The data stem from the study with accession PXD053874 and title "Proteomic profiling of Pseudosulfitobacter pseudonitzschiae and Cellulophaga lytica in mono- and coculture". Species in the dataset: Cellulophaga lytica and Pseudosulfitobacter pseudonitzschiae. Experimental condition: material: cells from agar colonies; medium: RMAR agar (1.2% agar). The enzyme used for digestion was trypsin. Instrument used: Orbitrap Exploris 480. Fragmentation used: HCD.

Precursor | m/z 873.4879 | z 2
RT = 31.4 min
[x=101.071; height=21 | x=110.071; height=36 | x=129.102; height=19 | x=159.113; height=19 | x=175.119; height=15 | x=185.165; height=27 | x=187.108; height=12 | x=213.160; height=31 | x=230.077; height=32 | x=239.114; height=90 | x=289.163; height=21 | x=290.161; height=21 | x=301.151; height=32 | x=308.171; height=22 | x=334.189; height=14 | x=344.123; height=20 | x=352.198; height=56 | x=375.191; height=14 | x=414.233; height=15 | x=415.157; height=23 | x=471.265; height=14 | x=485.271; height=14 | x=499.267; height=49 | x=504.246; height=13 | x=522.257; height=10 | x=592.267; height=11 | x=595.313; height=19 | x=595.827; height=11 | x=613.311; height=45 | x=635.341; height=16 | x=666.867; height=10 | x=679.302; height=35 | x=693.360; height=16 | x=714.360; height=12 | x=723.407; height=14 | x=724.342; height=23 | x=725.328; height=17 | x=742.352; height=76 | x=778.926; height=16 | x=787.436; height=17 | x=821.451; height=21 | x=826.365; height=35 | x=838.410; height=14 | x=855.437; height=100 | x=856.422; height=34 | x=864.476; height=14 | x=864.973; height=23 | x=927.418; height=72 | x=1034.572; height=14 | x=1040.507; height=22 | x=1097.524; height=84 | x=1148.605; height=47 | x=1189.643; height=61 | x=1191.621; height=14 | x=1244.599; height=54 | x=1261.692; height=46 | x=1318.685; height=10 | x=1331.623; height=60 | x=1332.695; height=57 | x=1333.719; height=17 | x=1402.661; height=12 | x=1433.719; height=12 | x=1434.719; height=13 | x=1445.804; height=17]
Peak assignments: y1 = 175.12, y5 = 693.36, y6 = 821.45, y8 = 1034.57, y9 = 1148.61, y10 = 1261.69, y11²⁺ = 666.87, y12 = 1445.80, y12²⁺ = 723.41, y13²⁺ = 787.44, b3 = 301.15, b4 = 414.23, b5 = 485.27, y13-NH3²⁺ = 778.93, parent-H2O²⁺ = 864.48, parent-NH3²⁺ = 864.97, Q immonium = 101.07
Candidate sequences:
#1 TAQLALNNVKLEFER (prob. 90%)
Mods: none
Chemical formula: C77H128N22O24
Theoretical neutral mass: 1744.9472 Da
Share of listed intensity explained: 19%
Source protein: Efflux transporter, RND family, MFP subunit (Celly_1893, F0RCL9)
Residues the ladder does not order: T1-A2, N8-V9, L11-E14